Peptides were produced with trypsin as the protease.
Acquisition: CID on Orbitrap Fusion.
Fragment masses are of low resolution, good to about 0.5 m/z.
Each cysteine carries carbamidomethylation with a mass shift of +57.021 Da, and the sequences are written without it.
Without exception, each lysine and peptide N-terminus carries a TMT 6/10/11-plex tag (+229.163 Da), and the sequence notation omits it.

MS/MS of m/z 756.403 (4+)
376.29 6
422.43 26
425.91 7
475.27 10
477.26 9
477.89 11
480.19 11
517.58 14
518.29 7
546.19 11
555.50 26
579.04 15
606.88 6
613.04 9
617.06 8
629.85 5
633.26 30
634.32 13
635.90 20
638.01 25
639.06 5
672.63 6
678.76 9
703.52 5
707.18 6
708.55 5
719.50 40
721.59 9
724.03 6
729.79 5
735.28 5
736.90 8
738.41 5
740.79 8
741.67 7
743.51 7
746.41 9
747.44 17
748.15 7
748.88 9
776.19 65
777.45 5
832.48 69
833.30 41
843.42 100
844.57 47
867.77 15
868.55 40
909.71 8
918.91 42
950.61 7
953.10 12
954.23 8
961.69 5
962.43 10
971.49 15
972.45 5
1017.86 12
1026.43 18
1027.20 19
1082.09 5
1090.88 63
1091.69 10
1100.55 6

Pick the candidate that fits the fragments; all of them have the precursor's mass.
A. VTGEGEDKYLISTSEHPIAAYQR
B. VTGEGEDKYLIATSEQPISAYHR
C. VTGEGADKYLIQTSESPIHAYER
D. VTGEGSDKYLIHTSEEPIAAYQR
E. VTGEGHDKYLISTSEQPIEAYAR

B
Ion types: b and y; matched: 10 for A, 20 for B, 7 for C, 5 for D and 5 for E.

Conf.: secure, 99%
Marked peaks: y3 (475.27); y4 (546.19); y5 (633.26); y6 (746.41); y7 (843.42); y7++ (422.43); y8 (971.49); y9 (1100.55); y13++ (736.90); b8++ (638.01); b9++ (719.50); b10++ (776.19); b11++ (832.48); b12++ (867.77); b13++ (918.91); b14++ (962.43); b15++ (1026.43); b16++ (1090.88); y11-H2O++ (635.90); b13-H2O++ (909.71); b14-H2O++ (953.10); y5 isotope (634.32); y7 isotope (844.57); y8 isotope (972.45)